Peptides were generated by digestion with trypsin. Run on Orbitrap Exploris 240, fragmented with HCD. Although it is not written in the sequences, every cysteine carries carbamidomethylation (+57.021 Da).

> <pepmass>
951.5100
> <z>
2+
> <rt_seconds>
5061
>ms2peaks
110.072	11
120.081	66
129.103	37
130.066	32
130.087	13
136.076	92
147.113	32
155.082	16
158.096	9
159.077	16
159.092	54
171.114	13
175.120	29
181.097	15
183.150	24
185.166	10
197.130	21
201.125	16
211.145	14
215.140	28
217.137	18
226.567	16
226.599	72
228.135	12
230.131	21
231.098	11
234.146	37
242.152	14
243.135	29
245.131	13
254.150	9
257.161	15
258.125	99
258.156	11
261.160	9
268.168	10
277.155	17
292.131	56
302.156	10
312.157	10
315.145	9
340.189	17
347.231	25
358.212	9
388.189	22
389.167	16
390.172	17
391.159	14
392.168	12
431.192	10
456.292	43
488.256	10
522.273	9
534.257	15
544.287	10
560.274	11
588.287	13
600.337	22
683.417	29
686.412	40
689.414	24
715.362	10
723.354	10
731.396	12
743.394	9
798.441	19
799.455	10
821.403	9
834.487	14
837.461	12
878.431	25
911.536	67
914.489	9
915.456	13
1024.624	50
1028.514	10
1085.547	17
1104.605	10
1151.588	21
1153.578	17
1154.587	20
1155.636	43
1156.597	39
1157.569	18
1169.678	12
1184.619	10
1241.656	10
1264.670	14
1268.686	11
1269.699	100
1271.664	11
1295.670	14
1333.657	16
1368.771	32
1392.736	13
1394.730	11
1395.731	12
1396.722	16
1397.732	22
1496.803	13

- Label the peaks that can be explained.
  - y(1), 175.120
- y(4), 456.292
- y(6), 683.417
- y(7), 798.441
- y(8), 911.536
- y(9), 1024.624
- y(10), 1155.636
- y(11), 1269.699
- y(12), 1368.771
- y(13), 1496.803
- b(2), 243.135
- b(4), 534.257
- b(11), 1333.657
- b(3)-H2O, 388.189
- a(2), 215.140
- Imm-Y, 136.076

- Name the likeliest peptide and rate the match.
    ELYQVNMILDNLPALR, very high, 99%

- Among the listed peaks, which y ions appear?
  y1, y4, y6, y7, y8, y9, y10, y11, y12 and y13.

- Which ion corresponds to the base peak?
  At m/z 1269.699 the ion is y(11), which denotes the last 11 residues (NMILDNLPALR), charge 1+.

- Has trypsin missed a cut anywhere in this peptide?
  No, none.